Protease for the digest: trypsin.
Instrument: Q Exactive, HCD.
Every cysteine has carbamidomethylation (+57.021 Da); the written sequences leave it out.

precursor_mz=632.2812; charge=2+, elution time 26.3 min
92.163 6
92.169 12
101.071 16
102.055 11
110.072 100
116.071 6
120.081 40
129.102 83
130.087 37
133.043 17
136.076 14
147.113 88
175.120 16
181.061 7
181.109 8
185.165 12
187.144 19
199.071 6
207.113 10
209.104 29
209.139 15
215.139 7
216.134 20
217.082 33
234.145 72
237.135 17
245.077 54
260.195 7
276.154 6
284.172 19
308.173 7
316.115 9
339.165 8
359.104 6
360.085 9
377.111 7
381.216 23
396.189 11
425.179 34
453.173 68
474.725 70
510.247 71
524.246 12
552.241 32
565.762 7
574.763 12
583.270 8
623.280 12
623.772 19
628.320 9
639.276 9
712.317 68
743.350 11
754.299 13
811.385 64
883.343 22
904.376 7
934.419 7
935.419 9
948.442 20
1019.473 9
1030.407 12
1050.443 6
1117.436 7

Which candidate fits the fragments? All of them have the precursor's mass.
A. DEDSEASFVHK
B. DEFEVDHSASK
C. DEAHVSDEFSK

The peptide is DEAHVSDEFSK (C). Matched b and y ions: 7 for A, 8 for B and 18 for C.

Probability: 99%
Fragment ions: immonium E (102.055), immonium H (110.072), immonium F (120.081), y1-18 (129.102), y1-17 (130.087), y1 (147.113), AH-28 internal (181.109), AH internal (209.104), HV-28 internal (209.139), y2-18 (216.134), a2 (217.082), y2 (234.145), HV internal (237.135), b2 (245.077), AHV internal (308.173), b3 (316.115), y3 (381.216), a4 (425.179), b4 (453.173), y8^2 (474.725), a5 (524.246), b5 (552.241), y10-18^2 (565.762), y10^2 (574.763), precursor-18^2 (623.280), precursor-17^2 (623.772), b6 (639.276), y6 (712.317), b7 (754.299), y7 (811.385), b8 (883.343), y8 (948.442), y9 (1019.473), b9 (1030.407), b10 (1117.436)